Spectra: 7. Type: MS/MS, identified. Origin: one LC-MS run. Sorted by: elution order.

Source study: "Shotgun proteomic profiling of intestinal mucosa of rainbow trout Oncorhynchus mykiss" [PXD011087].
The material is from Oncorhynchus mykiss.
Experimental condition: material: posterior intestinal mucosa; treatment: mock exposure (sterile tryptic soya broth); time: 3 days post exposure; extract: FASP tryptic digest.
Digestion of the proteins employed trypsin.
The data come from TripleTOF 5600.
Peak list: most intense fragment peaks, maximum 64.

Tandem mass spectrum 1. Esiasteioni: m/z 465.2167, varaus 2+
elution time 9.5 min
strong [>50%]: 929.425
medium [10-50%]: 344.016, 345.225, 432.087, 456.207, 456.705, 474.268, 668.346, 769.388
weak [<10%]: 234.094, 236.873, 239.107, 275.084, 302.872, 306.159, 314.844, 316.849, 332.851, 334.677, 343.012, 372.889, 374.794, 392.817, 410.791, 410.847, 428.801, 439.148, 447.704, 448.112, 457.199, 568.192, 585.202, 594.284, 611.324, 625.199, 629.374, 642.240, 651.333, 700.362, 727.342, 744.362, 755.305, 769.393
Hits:
* C(+57.02)TGHEGIR (very high, 99%)
Elemental formula: C36H60N14O13S
Bond coverage: 7 of 7
Order not fixed by the main ion series: none
What each peak is: a2 = 234.094, y6^2 = 334.677, y3 = 345.225, parent-18^2 = 456.207, parent-17^2 = 456.705, y4 = 474.268, b5 = 585.202, y5 = 611.324, b6 = 642.240, y6-17 = 651.333, y6 = 668.346, b7 = 755.305, y7 = 769.393, parent = 929.425

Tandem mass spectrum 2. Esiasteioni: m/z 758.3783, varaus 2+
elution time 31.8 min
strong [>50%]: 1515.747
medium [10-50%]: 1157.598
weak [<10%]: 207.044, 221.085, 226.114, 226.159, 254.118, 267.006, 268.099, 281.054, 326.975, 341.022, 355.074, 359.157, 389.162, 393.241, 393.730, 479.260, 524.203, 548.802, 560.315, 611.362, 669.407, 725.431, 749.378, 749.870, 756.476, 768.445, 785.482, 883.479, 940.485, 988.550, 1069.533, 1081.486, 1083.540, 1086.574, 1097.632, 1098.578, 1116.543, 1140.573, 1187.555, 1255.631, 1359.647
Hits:
* TAADAEGDVAGLNRR (high, 90%)
Elemental formula: C60H102N22O24
Bond coverage: 4 of 14
Species: Oncorhynchus mykiss
Order not fixed by the main ion series: T1-D4, G7-D8, V9-R15
What each peak is: b3-18 = 226.114, b4 = 359.157, y7^2 = 393.241, y9^2 = 479.260, parent-18^2 = 749.378, parent-17^2 = 749.870, y7-17 = 768.445, y7 = 785.482, y8-17 = 883.479, y9-17 = 940.485, y10-17 = 1069.533, y10 = 1086.574, y11-17 = 1140.573, y11 = 1157.598, parent = 1515.747

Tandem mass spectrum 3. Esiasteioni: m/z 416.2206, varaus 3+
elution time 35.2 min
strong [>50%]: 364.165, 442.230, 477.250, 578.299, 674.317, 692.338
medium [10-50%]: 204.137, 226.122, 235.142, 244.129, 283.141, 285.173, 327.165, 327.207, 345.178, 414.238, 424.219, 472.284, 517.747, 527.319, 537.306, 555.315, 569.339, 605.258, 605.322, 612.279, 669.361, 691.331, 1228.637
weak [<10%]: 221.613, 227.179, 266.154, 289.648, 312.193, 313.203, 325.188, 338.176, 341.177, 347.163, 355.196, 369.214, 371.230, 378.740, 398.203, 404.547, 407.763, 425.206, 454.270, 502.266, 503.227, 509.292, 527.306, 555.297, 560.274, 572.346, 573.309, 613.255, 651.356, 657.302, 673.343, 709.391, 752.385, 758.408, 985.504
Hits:
* DKTPLNTLC(+57.02)GK (very high, 99%)
Elemental formula: C52H91N15O18S
Bond coverage: 8 of 10
Order not fixed by the main ion series: D1-K2, G10-K11
What each peak is: y2 = 204.137, b2-18 = 226.122, b2 = 244.129, TPL internal = 312.193, PLN internal = 325.188, b3-18 = 327.165, b3 = 345.178, y3 = 364.165, a4 = 414.238, b4-18 = 424.219, b4-17 = 425.206, b4 = 442.230, y4 = 477.250, y9^2 = 502.266, a5 = 527.319, b5-18 = 537.306, b5 = 555.315, y5 = 578.299, b6-18 = 651.356, b6 = 669.361, y6 = 692.338, y9-18 = 985.504

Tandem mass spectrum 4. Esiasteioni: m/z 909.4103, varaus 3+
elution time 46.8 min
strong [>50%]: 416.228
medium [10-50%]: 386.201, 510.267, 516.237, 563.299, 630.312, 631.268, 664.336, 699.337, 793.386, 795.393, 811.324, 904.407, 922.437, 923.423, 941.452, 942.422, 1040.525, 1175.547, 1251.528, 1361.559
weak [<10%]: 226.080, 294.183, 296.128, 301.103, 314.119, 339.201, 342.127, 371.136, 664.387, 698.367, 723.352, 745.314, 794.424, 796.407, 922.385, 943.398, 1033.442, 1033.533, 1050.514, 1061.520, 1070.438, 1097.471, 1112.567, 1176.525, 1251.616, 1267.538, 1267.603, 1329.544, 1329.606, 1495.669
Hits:
* QKEFDPTITDGNENSQEETFPSGR (high, 90%)
Elemental formula: C114H172N32O46
Bond coverage: 8 of 23
Order not fixed by the main ion series: Q1-E3, D5-D10, G11-Q16, P21-R24
What each peak is: b3 = 386.201, y4 = 416.228, b4-17 = 516.237, y5 = 563.299, b5-17 = 631.268, y6 = 664.336, y7 = 793.386, y8-18 = 904.407, y8 = 922.437, y9-17 = 1033.442, y20^2 = 1097.471, b10 = 1175.547, b23-18^2 = 1267.538, b12-17 = 1329.606

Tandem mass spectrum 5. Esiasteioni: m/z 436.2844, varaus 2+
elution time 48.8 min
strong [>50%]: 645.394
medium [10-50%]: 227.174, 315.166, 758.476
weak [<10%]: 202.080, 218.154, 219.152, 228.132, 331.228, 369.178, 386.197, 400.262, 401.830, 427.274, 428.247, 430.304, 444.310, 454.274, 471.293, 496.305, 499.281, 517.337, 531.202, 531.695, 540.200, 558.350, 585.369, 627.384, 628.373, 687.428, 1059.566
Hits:
* LISNLLAK (very high, 99%)
Elemental formula: C40H74N10O11
Bond coverage: 6 of 7
Species: Oncorhynchus mykiss
Order not fixed by the main ion series: A7-K8
What each peak is: SN internal = 202.080, y2 = 218.154, b2 = 227.174, NL internal = 228.132, ISN internal = 315.166, y3 = 331.228, parent-18^2 = 427.274, b4 = 428.247, y4 = 444.310, y5 = 558.350, y6-18 = 627.384, y6-17 = 628.373, y6 = 645.394, y7 = 758.476

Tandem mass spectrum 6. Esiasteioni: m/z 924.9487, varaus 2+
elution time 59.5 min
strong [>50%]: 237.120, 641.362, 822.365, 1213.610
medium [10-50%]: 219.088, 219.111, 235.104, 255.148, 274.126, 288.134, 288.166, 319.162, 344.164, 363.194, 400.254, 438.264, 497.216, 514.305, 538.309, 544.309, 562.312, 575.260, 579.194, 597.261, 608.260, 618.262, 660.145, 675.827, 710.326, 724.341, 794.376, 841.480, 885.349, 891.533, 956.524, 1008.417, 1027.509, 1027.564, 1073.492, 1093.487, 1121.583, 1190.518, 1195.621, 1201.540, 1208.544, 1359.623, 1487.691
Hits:
* TYFSHWADLSPGSGPVK (high, 90%)
Elemental formula: C86H121N21O25
Bond coverage: 6 of 16
Order not fixed by the main ion series: T1-H5, A7-D8, L9-S10, G12-S13, G14-K17
What each peak is: a2 = 237.120, y4 = 400.254, y6 = 544.309, b5-18 = 618.262, y7 = 641.362, b6 = 822.365, y9 = 841.480, b8 = 1008.417, b10-18 = 1190.518, y12-18 = 1195.621, b10 = 1208.544, y12 = 1213.610

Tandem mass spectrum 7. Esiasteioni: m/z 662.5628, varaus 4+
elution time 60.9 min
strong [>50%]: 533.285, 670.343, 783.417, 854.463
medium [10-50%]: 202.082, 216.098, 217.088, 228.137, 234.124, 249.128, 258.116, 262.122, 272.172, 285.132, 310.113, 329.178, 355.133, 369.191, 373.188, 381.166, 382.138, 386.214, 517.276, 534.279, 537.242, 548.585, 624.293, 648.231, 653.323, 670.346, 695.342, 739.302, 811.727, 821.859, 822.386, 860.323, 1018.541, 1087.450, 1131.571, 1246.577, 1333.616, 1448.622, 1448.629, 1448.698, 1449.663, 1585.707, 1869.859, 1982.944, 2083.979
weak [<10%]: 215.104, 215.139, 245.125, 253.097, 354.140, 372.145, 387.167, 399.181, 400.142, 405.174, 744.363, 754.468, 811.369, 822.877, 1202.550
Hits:
* SGASNFTINIGHDSDNYALHFNPR (very high, 99%)
Elemental formula: C115H167N35O38
Bond coverage: 17 of 23
Order not fixed by the main ion series: S1-A3, S4-N5, N9-I10, N16-Y17, P23-R24
What each peak is: SN internal = 202.082, TI internal = 215.139, b3 = 216.098, y2 = 272.172, HF internal = 285.132, GHD internal = 310.113, y3-17 = 369.191, y3 = 386.214, b5-17 = 400.142, y4 = 533.285, y5-17 = 653.323, y5 = 670.343, y18^3 = 695.342, y19^3 = 744.363, y6 = 783.417, y21^3 = 811.369, y14^2 = 821.859, y7 = 854.463, y9 = 1131.571, y10 = 1246.577, y11 = 1333.616, y12 = 1448.629, y13 = 1585.707, y16 = 1869.859, y17 = 1982.944, y18 = 2083.979